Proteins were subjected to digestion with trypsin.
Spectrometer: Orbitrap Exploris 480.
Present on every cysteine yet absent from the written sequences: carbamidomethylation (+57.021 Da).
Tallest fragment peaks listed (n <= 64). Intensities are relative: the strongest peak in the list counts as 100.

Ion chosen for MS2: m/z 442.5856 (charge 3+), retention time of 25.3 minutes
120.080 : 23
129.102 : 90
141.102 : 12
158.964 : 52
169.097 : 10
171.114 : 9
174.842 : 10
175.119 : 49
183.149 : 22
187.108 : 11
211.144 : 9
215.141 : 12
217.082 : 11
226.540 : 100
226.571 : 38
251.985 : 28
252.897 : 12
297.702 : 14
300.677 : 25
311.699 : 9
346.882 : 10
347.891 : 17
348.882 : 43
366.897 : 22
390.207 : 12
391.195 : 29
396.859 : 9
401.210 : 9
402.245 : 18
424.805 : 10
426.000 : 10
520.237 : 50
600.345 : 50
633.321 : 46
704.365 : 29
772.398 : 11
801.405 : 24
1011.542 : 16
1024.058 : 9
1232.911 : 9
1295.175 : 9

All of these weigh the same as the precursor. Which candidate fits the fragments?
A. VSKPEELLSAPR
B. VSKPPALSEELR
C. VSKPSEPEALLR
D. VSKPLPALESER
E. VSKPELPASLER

Choice D, VSKPLPALESER. b and y ions with a match: 3 for A, 4 for B, 3 for C, 10 for D and 3 for E.

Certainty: firm
Assigned peaks:
m/z 520.24: y4
m/z 175.12: y1
m/z 633.32: y5
m/z 704.37: y6
m/z 391.20: y3
m/z 801.41: y7
m/z 1011.54: y9
m/z 187.11: b2
m/z 169.10: b2-18
m/z 401.21: y7^2
m/z 311.70: b6^2